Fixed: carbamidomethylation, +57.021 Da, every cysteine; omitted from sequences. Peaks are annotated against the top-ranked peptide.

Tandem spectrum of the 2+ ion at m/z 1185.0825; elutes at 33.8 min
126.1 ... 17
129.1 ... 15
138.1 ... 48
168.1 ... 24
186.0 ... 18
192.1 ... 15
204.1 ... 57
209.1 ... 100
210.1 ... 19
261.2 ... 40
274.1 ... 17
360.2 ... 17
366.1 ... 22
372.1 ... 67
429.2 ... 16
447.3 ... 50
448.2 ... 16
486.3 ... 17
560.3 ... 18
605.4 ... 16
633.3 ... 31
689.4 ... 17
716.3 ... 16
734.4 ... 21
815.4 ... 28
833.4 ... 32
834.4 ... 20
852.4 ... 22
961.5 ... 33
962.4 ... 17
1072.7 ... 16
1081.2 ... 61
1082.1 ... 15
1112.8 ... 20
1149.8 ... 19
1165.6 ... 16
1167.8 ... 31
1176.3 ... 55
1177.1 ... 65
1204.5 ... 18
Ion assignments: 261.2 = y2 +NK; 360.2 = y3 +V; 447.3 = y4 +S; 560.3 = y5 +I; 689.4 = y6 +Q(+0.98); 852.4 = y7 +Y; 1165.6 = y10 +ANK; 1081.2 = y19^2+; 1149.8 = y20^2+ +H; 209.1 = b2 +AH; 372.1 = b3 +Y; 429.2 = b4 +G; 486.3 = b5 +G; 633.3 = b6 +F; 734.4 = b7 +T; 833.4 = b8 +V; 961.5 = b9 +Q; 1204.5 = b11 +NE; 129.1 = y1-H2O; 192.1 = b2-NH3; 716.3 = b7-H2O; 815.4 = b8-H2O; 605.4 = a6; 1176.3 = precursor-H2O^2+; 448.2 = y4 isotope; 962.4 = b9 isotope
Sequence: AHYGGFTVQNEANKYQ(+0.98)ISVNK
Probability: 98%
Competing matches: none
Modified residues: deamidation on Q16
Formula: C105H157N29O34
Calculated mass: 2368.1448 Da
Intensity explained: 66%
Bonds covered: 16 of 20
Taxon: Homo sapiens
Neutral mass: 2368.150 Da

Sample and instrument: Biological source: Homo sapiens. Digested with trypsin. The peptide ions were fragmented by HCD; the mass spectrometer was Orbitrap Fusion Lumos. Fragment tolerance: 0.5 m/z.